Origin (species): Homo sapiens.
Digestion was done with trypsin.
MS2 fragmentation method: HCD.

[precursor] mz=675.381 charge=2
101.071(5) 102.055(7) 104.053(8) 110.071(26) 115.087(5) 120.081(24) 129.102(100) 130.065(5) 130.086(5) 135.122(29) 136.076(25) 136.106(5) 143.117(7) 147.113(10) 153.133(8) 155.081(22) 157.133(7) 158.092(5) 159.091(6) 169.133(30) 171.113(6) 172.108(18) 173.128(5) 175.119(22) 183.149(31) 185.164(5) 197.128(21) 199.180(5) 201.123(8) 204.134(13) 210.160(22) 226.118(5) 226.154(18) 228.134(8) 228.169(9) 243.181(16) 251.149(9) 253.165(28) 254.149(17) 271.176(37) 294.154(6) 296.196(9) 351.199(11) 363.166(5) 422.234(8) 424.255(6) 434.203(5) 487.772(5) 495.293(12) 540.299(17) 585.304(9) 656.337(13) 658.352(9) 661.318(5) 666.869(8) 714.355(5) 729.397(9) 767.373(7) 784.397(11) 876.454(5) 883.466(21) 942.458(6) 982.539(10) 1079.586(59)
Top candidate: [+43.0058]-KVPVVQAYAFGK (prob. 99%)
Molecular formula: C64H100N16O16
Backbone bonds with an ion: 10 of 11
Measured neutral mass: 1348.747 Da
Order taken from the database: Y8-A9
Marked peaks: {"147.113": "y1", "204.134": "y2", "351.199": "y3", "585.304": "y5", "656.337": "y6", "784.397": "y7", "883.466": "y8", "982.539": "y9", "1079.586": "y10", "540.299": "y10++", "172.108": "b1", "271.176": "b2", "129.102": "y1-H2O", "130.086": "y1-NH3", "767.373": "y7-NH3", "253.165": "b2-H2O", "254.149": "b2-NH3", "243.181": "a2", "666.869": "precursor-NH3++", "169.133": "internal VP-CO", "197.128": "internal VP", "228.134": "internal VQ", "296.196": "internal VPV", "363.166": "internal QAY", "424.255": "internal PVVQ", "434.203": "internal QAYA", "495.293": "internal PVVQA", "658.352": "internal PVVQAY", "101.071": "imm(Q)", "120.081": "imm(F)", "136.076": "imm(Y)"}